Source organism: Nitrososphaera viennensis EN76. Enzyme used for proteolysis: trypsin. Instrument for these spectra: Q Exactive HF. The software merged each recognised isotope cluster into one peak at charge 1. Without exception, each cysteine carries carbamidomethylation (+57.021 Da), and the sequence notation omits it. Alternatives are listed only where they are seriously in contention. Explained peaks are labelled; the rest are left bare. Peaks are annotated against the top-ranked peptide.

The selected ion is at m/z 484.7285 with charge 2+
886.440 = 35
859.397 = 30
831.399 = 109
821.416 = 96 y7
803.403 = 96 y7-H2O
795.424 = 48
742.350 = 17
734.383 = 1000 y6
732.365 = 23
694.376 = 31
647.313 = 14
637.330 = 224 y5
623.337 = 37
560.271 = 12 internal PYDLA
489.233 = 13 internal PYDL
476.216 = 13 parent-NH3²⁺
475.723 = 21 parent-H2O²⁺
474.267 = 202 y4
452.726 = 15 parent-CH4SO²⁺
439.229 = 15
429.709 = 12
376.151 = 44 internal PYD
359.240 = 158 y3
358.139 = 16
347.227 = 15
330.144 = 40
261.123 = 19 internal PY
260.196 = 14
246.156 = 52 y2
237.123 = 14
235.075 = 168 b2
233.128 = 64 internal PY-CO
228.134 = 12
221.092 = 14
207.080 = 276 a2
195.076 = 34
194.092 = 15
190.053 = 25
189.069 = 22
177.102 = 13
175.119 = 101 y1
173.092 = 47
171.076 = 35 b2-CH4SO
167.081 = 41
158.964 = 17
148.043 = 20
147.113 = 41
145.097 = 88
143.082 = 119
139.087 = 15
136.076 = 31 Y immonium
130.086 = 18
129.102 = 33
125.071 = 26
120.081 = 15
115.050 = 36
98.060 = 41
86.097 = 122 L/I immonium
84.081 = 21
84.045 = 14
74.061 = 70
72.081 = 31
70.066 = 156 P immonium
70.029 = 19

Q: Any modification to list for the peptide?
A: Yes, oxidation on M1.

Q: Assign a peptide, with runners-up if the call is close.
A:
#1 M[Oxidation]SPYDLAR: 0.99

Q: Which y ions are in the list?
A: y1, y2, y3, y4, y5, y6 and y7.